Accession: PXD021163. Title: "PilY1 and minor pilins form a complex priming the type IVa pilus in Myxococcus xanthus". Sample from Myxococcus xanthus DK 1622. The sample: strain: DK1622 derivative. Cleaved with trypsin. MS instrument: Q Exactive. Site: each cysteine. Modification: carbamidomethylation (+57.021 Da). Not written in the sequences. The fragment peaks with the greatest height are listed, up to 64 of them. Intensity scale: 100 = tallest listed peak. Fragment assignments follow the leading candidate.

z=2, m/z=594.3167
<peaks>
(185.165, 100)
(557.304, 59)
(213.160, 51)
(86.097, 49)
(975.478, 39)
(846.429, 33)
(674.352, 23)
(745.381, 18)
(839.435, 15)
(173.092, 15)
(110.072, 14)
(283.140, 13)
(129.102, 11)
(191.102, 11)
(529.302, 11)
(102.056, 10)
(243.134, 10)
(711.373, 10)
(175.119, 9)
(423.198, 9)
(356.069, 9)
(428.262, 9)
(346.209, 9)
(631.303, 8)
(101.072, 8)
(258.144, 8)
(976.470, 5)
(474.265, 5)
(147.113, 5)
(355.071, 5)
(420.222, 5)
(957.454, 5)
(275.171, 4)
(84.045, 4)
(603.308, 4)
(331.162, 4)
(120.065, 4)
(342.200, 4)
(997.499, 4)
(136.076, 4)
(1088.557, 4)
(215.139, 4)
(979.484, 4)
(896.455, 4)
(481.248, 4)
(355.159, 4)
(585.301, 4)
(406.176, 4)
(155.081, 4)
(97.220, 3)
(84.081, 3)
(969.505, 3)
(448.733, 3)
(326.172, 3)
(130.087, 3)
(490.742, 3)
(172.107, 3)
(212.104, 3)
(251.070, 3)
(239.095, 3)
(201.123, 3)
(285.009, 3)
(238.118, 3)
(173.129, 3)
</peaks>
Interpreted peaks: 147.113 -> y1, 275.171 -> y2, 346.209 -> y3, 474.265 -> y4, 603.308 -> y5, 674.352 -> y6, 745.381 -> y7, 846.429 -> y8, 975.478 -> y9, 1088.557 -> y10, 213.160 -> b2, 342.200 -> b3, 129.102 -> y1-H2O, 130.087 -> y1-NH3, 258.144 -> y2-NH3, 957.454 -> y9-H2O, 185.165 -> a2, 155.081 -> int. TA-H2O, 173.092 -> int. TA, 215.139 -> int. LE-CO, 243.134 -> int. LE, 84.045 -> immonium E-H2O, 84.081 -> immonium K-NH3, 86.097 -> immonium L/I, 101.072 -> immonium Q, 102.056 -> immonium E
Rank 1: VLETAAEQAQK
Match probability: 0.99
Modifications: none
Chemical formula: C50H86N14O19
Theoretical neutral mass: 1186.6194 Da
Mass error: -0.4 ppm
Matched intensity: 62%
Bonds covered: 10 of 10
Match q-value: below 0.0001
Taxon: Myxococcus xanthus
Precursor neutral mass: 1186.619 Da